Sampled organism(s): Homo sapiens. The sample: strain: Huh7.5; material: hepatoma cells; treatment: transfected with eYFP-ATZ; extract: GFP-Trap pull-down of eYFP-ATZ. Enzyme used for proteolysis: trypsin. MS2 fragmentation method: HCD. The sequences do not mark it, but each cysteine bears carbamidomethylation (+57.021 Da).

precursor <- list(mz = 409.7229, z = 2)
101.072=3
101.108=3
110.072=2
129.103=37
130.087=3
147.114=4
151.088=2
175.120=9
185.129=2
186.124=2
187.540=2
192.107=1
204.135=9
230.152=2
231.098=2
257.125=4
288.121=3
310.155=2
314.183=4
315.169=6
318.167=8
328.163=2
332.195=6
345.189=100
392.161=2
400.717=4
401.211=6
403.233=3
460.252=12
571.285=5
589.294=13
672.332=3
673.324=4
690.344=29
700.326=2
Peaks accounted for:
147.114  y1 +K
204.135  y2 +G
332.195  y3 +Q
403.233  y4 +A
460.252  y5 +G
589.294  y6 +E
690.344  y7 +T
230.152  b2 +KT
672.332  b7
129.103  y1-18
130.087  y1-17
186.124  y2-18
314.183  y3-18
315.169  y3-17
571.285  y6-18
673.324  y7-17
101.108  a1
400.717  parent-18^2
401.211  parent-17^2
257.125  int GAQ
288.121  int TEG
101.072  Imm-Q
Hits: {"KTEGAQGK": "firm, 99%"}
Formula: C33H59N11O13
Calculated mass: 817.4294 Da
Matched intensity: 54%
Source protein: Ribosome-binding protein 1 (RRBP1, Q9P2E9)
Species: Homo sapiens
Measured neutral mass: 817.431 Da